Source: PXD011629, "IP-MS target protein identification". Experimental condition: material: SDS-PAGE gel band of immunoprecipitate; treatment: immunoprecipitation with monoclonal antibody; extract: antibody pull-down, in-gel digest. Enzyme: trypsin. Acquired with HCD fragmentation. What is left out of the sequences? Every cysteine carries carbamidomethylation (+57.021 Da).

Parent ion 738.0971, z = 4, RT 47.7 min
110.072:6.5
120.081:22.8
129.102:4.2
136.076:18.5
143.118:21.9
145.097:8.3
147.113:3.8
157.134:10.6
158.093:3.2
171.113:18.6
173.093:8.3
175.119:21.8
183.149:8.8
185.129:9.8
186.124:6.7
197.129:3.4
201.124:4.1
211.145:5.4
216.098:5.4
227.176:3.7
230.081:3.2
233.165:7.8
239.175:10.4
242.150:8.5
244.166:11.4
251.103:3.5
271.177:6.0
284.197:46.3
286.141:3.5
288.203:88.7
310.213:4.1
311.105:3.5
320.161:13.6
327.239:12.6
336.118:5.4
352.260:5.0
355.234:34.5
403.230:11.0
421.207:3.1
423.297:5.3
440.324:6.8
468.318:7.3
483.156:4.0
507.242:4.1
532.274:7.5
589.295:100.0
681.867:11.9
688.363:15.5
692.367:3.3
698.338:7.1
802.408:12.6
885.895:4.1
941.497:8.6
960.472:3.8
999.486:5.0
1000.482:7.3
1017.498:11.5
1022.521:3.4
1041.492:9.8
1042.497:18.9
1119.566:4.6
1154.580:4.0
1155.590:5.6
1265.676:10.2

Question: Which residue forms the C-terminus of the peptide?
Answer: R (arginine).

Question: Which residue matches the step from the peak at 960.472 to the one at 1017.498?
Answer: Measured gap 57.026 versus residue mass 57.021: a match to glycine (G).

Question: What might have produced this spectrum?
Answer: {"GLLALGDYM(+15.99)NVQCHACIGGTNVGEDIR": "high"}

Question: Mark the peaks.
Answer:
- H immonium, 110.072
- Y immonium, 136.076
- a2, 143.118
- internal LA-CO, 157.134
- y1-NH3, 158.093
- b2, 171.113
- y1, 175.119
- internal LA, 185.129
- internal TN, 216.098
- internal LL, 227.176
- internal ALG, 242.150
- y2-NH3, 271.177
- b3, 284.197
- internal LGD, 286.141
- y2, 288.203
- internal YM(+15.99), 311.105
- a4, 327.239
- internal GDY, 336.118
- b4, 355.234
- y3, 403.230
- a5, 440.324
- b5, 468.318
- internal GDYM(+15.99), 483.156
- y4, 532.274
- y5, 589.295
- y6, 688.363
- y7, 802.408
- y9, 960.472
- y10-H2O, 999.486
- y10, 1017.498